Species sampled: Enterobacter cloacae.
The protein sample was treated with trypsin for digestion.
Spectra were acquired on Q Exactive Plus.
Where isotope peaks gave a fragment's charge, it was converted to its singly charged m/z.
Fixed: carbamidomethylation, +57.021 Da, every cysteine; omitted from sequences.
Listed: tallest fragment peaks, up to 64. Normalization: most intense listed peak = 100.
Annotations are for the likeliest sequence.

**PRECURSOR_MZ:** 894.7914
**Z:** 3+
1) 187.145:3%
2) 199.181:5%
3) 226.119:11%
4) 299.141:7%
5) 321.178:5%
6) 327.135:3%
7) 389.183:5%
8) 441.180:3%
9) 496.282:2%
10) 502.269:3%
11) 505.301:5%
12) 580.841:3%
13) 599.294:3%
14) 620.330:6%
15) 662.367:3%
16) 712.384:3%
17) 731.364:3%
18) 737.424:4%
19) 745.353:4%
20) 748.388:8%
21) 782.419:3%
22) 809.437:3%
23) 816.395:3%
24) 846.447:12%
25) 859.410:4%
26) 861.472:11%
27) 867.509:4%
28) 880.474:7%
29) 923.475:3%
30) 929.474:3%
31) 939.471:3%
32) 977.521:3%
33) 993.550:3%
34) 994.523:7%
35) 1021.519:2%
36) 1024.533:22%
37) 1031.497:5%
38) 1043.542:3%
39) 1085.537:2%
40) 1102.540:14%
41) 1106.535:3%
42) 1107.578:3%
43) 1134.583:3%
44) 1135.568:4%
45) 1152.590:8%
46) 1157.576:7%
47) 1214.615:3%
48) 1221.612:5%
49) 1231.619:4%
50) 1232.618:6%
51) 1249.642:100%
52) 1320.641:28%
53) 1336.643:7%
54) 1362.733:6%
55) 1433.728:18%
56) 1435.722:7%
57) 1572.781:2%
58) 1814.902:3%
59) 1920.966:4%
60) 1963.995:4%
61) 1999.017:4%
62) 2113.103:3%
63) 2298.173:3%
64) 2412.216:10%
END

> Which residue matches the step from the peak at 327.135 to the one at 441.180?
gap=114.045; residue=asparagine (N); residue mass=114.043

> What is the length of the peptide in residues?
The peptide is 24 residues long.

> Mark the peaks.
m/z 226.119: int(PQ)
m/z 299.141: a2
m/z 321.178: y3
m/z 327.135: b2
m/z 389.183: int(PQY)
m/z 441.180: b3
m/z 502.269: int(LPQY)
m/z 505.301: y5
m/z 620.330: y6
m/z 731.364: y7-NH3
m/z 745.353: int(PQYLQD)
m/z 748.388: y7
m/z 782.419: y14-NH3²⁺
m/z 859.410: b7
m/z 861.472: y8
m/z 1024.533: y9
m/z 1031.497: b9
m/z 1102.540: b10
m/z 1134.583: y10-H2O
m/z 1135.568: y10-NH3
m/z 1152.590: y10
m/z 1232.618: y11-NH3
m/z 1249.642: y11
m/z 1320.641: b12
m/z 1362.733: y12
m/z 1433.728: b13

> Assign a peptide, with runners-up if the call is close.
#1 YYNPAIHTAAFALPQYLQDALSSK, 99%

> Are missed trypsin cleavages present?
None were missed.